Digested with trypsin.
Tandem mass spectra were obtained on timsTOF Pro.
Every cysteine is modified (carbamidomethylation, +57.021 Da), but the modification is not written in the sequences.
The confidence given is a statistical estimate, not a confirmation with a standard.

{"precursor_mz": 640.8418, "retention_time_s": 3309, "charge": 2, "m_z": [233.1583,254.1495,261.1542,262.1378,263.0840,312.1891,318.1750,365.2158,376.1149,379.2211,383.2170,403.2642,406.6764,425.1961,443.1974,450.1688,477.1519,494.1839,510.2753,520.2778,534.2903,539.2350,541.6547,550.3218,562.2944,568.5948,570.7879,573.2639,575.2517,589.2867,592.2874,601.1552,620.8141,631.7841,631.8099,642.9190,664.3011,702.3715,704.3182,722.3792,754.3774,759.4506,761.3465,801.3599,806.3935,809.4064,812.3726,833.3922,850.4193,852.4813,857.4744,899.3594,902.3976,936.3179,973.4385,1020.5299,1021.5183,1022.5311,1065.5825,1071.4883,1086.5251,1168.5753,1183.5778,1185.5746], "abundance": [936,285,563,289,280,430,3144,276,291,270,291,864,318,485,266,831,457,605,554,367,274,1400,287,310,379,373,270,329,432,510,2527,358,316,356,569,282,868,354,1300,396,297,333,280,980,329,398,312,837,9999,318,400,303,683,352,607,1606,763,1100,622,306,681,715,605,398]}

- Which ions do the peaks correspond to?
  y2+ +DK	262.1378
y3+ +Y	425.1961
y4+ +N	539.2350
y7+ +PIT	850.4193
y9+ +GL	1020.5299
b2+ +IF	261.1542
b3+ +G	318.1750
y7-NH3+	833.3922
a2+	233.1583
internal-PIT	312.1891
internal-TNYD	494.1839
internal-PITNY	589.2867
internal-PITNYD	704.3182

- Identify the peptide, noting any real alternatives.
  IFGLPITNYDK
Confidence in the match: 99%

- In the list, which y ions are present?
  y2, y3, y4, y7 and y9.

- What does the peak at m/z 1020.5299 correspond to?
  The peak at m/z 1020.5299 belongs to y9+, i.e. the last 9 residues (GLPITNYDK), charge 1+.